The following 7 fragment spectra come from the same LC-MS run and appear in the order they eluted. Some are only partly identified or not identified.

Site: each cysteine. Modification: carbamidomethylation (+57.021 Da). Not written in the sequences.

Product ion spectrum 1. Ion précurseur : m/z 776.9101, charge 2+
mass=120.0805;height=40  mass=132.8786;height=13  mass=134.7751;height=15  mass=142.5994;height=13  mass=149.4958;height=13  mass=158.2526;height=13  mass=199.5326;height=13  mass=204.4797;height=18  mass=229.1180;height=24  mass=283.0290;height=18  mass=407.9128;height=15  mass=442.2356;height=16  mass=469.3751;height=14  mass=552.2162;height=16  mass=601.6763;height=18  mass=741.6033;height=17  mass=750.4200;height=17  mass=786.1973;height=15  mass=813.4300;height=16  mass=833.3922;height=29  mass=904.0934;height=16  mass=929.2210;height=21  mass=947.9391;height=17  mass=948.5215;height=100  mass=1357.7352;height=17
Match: EVFTQPTPAAAAPPR (60%) / none of these (40%)
Annotation:
| m/z | ion |
|---|---|
| 120.08 | immonium F |
| 229.12 | b2 |
| 750.42 | y8 |
| 948.52 | y10 |

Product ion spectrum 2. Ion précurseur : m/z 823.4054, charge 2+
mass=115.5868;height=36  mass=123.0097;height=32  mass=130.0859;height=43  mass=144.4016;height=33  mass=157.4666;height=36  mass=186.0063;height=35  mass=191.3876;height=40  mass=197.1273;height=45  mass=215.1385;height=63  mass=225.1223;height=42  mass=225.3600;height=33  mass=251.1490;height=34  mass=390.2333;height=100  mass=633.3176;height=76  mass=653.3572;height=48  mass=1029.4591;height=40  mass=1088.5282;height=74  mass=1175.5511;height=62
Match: ELDLSNNNLQDSGVK (45%) / EIDLSNNNLQDSGVK (45%)
Annotation (top candidate):
| m/z | ion |
|---|---|
| 130.09 | y1-NH3 |
| 215.14 | a2 |
| 225.12 | b2-H2O |
| 390.23 | y4 |
| 633.32 | y6 |
| 1088.53 | y10 |
| 1175.55 | y11 |

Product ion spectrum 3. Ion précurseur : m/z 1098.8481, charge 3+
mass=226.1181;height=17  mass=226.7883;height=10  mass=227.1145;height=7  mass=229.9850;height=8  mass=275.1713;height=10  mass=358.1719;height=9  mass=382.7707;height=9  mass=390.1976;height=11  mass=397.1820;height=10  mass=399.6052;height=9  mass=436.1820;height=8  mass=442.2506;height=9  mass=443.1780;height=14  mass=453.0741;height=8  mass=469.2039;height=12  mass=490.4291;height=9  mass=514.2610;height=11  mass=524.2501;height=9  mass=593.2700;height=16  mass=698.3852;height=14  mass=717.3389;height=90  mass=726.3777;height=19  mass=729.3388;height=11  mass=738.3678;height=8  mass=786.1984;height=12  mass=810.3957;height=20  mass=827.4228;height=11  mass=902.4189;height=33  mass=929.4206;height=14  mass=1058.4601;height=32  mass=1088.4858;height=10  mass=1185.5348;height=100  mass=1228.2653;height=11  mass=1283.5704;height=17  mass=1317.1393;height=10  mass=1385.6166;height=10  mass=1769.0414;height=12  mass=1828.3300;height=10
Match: NVNSVIAEPQPGTSLASDEAEPADGQPTEDAGK (90%)
Annotation:
| m/z | ion |
|---|---|
| 226.12 | internal PQ |
| 275.17 | y3 |
| 390.20 | y4 |
| 397.18 | b4-H2O |
| 443.18 | internal PTED |
| 469.20 | internal PADGQ |
| 514.26 | b5 |
| 593.27 | y12++ |
| 698.39 | b7 |
| 717.34 | y7 |
| 810.40 | b8-NH3 |
| 827.42 | b8 |
| 902.42 | y9 |
| 1088.49 | y11 |
| 1185.53 | y12 |
| 1385.62 | y14 |

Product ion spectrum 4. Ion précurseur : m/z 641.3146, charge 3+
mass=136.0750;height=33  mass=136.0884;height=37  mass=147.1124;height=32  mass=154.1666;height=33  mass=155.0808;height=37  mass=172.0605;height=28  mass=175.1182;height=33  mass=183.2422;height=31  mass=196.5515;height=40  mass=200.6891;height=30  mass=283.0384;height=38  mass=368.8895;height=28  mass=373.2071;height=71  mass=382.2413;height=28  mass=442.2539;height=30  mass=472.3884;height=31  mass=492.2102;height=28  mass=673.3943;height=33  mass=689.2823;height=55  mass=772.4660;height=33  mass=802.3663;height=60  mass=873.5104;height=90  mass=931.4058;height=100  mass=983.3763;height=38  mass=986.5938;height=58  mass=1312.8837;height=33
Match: RSNESDLEVIQMFPEK (90%)
Annotation:
| m/z | ion |
|---|---|
| 147.11 | y1 |
| 373.21 | y3 |
| 689.28 | b6 |
| 802.37 | b7 |
| 931.41 | b8 |

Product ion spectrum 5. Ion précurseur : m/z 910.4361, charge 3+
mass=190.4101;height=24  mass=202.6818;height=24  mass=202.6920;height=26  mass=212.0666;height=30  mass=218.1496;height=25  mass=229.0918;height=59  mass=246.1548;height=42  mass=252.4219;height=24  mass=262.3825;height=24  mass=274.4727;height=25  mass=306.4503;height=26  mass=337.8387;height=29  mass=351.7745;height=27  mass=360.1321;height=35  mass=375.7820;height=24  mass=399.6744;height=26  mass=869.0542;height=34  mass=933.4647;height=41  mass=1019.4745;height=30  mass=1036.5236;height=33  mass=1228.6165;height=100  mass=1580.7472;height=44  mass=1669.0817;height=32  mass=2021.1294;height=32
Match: NNMTQAGFTIAGSAHPICPVMLGDAR (60%) / none of these (40%)
Annotation:
| m/z | ion |
|---|---|
| 212.07 | b2-NH3 |
| 229.09 | b2 |
| 246.15 | y2 |
| 360.13 | b3 |
| 933.46 | y18++ |
| 1228.62 | y11 |
| 1580.75 | y15 |

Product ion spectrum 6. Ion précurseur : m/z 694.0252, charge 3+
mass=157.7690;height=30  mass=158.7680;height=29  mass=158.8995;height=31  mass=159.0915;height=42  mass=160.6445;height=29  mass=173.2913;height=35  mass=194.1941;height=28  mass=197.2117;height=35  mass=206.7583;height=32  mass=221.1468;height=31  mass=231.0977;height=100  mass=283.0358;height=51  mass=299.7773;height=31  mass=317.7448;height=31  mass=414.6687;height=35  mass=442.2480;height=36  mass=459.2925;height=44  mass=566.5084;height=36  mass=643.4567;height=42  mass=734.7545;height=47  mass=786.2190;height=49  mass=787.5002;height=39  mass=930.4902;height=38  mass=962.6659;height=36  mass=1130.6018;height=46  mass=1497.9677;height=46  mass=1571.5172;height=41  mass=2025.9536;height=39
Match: TEVISCIFSLNEEVGALAK (60%) / none of these (40%)
Annotation:
| m/z | ion |
|---|---|
| 231.10 | b2 |
| 459.29 | y5 |
| 930.49 | y9 |
| 1130.60 | y11 |

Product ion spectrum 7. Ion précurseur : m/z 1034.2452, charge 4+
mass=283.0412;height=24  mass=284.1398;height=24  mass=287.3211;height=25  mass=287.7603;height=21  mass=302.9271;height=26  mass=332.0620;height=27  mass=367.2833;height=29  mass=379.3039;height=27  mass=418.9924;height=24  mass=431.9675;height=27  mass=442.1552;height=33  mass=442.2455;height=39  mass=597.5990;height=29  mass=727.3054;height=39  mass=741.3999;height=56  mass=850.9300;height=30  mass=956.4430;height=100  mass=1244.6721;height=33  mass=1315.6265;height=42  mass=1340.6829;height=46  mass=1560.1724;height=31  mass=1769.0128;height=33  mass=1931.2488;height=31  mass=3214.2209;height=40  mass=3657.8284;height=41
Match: LGDLRGDNDPNCTYEGDNNVLLQQTSNYLLSWLHAK (60%) / none of these (40%)
Annotation:
| m/z | ion |
|---|---|
| 442.16 | internal DNDP |
| 741.40 | y6 |
| 956.44 | b9 |
| 1244.67 | y10 |

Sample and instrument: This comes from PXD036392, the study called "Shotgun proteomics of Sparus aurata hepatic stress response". Source species: Sparus aurata. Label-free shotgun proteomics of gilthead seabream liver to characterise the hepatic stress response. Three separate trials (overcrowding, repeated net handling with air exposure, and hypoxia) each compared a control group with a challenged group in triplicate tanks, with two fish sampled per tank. Digestion of the proteins employed trypsin. Instrument of acquisition: Q Exactive.